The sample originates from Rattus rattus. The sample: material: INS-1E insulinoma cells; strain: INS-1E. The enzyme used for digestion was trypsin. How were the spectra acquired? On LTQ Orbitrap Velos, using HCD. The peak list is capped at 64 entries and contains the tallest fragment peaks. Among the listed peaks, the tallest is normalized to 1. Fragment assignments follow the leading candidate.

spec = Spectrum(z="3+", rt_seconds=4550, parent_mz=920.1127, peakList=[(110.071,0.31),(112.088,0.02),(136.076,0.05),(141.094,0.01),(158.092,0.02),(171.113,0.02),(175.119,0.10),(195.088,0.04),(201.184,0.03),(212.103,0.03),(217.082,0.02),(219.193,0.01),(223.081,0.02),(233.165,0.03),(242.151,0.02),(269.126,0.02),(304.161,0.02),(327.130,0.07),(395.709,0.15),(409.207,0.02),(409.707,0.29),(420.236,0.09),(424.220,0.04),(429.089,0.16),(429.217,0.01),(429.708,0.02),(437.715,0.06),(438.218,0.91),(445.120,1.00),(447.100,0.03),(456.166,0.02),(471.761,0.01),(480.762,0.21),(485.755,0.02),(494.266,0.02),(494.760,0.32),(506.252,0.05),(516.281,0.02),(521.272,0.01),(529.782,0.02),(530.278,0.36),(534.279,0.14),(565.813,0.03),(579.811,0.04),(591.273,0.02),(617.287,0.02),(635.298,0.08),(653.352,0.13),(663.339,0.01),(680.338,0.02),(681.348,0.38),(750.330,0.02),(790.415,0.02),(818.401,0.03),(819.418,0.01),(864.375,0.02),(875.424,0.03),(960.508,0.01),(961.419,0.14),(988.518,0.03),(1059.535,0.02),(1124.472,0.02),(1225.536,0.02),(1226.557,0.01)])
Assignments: 110.07: imm H; 112.09: imm R-NH3; 136.08: imm Y; 158.09: y1-NH3; 171.11: GL internal; 175.12: y1; 195.09: HG internal; 212.10: PN internal; 217.08: DT internal; 242.15: GLA internal; 304.16: y2; 327.13: PND internal; 409.71: b4^2+; 420.24: b1; 429.22: b5-H2O^2+; 429.71: b5-NH3^2+; 438.22: b5^2+; 456.17: PNDE internal; 485.76: b6-H2O^2+; 494.76: b6^2+; 506.25: y4; 516.28: b2-H2O; 521.27: b7-H2O^2+; 530.28: b7^2+; 534.28: b2; 579.81: b8^2+; 617.29: y5-H2O; 635.30: y5; 653.35: b9^2+; 663.34: b3-H2O; 681.35: b3; 750.33: y6; 790.42: a4; 818.40: b4; 819.42: b4 isotope; 864.38: y7; 875.42: b5; 960.51: a6; 961.42: y8; 988.52: b6; 1059.54: b7; 1124.47: y9; 1225.54: y10; 1226.56: y10 isotope
Proposed peptides:
#1 [iTRAQ8plex]-DNFHGLAVFLDTYPNDETTER: almost certain
Modifications: an iTRAQ 8-plex tag on the N-terminus; Formula: C115[13C]7H180N31[15N]O41; Error: -0.9 ppm; Intensity explained: 68%; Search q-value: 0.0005; Observed mass: 2757.316 Da; Order not shown by the fragments: L10-D11